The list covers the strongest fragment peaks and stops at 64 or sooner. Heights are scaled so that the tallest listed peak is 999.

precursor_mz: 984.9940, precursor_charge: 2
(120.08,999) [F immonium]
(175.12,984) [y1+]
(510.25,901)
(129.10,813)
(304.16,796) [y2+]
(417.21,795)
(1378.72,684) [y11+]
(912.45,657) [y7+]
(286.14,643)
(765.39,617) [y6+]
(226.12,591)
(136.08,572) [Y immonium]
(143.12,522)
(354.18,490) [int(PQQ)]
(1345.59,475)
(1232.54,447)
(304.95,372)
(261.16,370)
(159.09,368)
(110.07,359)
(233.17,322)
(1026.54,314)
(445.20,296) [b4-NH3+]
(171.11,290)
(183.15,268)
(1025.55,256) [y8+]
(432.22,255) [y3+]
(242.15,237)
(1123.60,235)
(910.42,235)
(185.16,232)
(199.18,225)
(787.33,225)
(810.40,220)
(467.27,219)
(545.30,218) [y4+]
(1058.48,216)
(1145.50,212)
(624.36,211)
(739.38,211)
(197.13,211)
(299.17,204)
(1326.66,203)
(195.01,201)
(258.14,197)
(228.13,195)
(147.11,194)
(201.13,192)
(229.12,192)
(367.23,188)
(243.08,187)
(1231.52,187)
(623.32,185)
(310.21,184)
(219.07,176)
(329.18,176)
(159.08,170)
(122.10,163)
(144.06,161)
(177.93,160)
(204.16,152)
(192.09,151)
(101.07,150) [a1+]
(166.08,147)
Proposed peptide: QYGIEPQQLFGYLQER - 99%
Modifications: none; Calculated mass: 1967.9741 Da; Error: -0.3 ppm; Matched intensity: 32%; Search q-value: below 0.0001; Protein match: Trigger factor (tig, P9WG55); Measured neutral mass: 1967.973 Da

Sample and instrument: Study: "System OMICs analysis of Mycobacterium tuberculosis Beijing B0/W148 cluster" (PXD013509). In terms of species, the sample is from Mycobacterium tuberculosis. Proteogenomic and multi-omics characterisation of Mycobacterium tuberculosis strain RUS_B0, a representative of the Beijing B0/W148 cluster, compared with reference strain H37Rv. Label-free proteomics of cultured cells was combined with genome and RNA-seq data to find expression differences, correct gene start sites and identify new genes; the H37Rv proteome came from a separate dataset. Sample conditions: material: cells; medium: Middlebrook 7H9 with OADC; extract: whole-cell lysate, in-gel trypsin digest. The peptides result from digestion with trypsin. Note that the instrument was Q Exactive.